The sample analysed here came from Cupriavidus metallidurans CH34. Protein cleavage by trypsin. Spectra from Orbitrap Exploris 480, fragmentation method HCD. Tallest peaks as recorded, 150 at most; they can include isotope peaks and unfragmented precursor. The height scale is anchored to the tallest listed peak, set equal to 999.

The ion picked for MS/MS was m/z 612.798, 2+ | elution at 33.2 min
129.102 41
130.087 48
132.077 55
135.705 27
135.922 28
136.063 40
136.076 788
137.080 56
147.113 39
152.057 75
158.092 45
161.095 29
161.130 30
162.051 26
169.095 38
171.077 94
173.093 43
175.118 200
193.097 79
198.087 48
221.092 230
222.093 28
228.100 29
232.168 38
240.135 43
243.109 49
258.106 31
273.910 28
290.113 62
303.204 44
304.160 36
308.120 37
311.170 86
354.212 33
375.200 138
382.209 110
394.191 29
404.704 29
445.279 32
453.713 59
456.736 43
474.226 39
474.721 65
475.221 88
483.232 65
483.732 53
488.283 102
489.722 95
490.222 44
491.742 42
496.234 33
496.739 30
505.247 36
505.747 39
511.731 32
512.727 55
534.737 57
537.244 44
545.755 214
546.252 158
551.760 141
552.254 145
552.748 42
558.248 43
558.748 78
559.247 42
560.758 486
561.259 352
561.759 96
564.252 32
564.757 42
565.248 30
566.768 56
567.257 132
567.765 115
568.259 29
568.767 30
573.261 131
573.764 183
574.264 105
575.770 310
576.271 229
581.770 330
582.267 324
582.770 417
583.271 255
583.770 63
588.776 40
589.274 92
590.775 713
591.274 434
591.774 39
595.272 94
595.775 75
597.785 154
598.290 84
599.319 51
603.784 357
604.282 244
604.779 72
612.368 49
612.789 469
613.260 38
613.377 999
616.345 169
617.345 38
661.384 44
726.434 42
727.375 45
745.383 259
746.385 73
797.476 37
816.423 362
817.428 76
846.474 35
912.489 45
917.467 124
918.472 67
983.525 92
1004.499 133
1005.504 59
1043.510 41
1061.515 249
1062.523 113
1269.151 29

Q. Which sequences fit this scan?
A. YGSTAEQLAER (99%)

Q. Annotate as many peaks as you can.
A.
175.118: y1 +R
304.160: y2 +E
375.200: y3 +A
488.283: y4 +L
616.345: y5 +Q
745.383: y6 +E
816.423: y7 +A
917.467: y8 +T
1004.499: y9 +S
1061.515: y10 +G
221.092: b2 +YG
308.120: b3 +S
158.092: y1-NH3
599.319: y5-NH3
727.375: y6-H2O
1043.510: y10-H2O
290.113: b3-H2O
193.097: a2
603.784: p-H2O^2
136.076: imm(Y)
137.080: imm(Y) 13C
222.093: b2 13C
604.282: p-H2O^2 13C
604.779: p-H2O^2 13C2
617.345: y5 13C
746.385: y6 13C
817.428: y7 13C
918.472: y8 13C
1005.504: y9 13C
1062.523: y10 13C

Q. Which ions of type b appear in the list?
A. b2 and b3.

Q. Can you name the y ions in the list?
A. y1, y2, y3, y4, y5, y6, y7, y8, y9 and y10.

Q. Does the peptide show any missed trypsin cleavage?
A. Count: 0.